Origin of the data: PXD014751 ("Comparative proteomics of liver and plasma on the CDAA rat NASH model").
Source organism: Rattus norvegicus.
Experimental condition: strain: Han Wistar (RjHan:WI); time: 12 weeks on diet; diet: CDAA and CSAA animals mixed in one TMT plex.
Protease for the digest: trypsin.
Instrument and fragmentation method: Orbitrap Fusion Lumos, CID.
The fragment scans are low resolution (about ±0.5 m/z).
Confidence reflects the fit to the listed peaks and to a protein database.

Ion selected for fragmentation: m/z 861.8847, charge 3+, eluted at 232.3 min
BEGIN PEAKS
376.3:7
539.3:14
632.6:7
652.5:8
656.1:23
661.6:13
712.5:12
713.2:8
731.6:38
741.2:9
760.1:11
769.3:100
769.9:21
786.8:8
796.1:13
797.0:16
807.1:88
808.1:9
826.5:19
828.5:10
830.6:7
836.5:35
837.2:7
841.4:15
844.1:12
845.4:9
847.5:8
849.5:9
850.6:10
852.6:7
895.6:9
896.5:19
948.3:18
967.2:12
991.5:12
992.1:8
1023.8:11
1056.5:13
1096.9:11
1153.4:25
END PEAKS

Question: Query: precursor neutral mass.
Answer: Computed: 2582.632 Da. Method: (m/z − 1.00728) × 3.

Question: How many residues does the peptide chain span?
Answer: Its length is 18 residues.

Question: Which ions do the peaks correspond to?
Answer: b12+++ 632.6 | b8++ 656.1 | b13+++ 661.6 | b9++ 712.5 | b15+++ 731.6 | b10++ 741.2 | b11++ 769.9 | b17+++ 807.1 | a4 826.5 | b4-H2O 836.5 | b12++ 948.3 | b13++ 991.5 | b15++ 1096.9 | b16++ 1153.4

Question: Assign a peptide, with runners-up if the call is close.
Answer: [TMT6plex]-GIK[TMT6plex]PITLELGGK[TMT6plex]SPLIIF - 0.98

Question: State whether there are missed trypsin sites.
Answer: The count is 1, after K12.

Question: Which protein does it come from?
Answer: 4-trimethylaminobutyraldehyde dehydrogenase (Aldh9a1, Q9JLJ3), residues 247 to 264.

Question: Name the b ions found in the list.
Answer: b8, b9, b10, b11, b12, b13, b15, b16 and b17.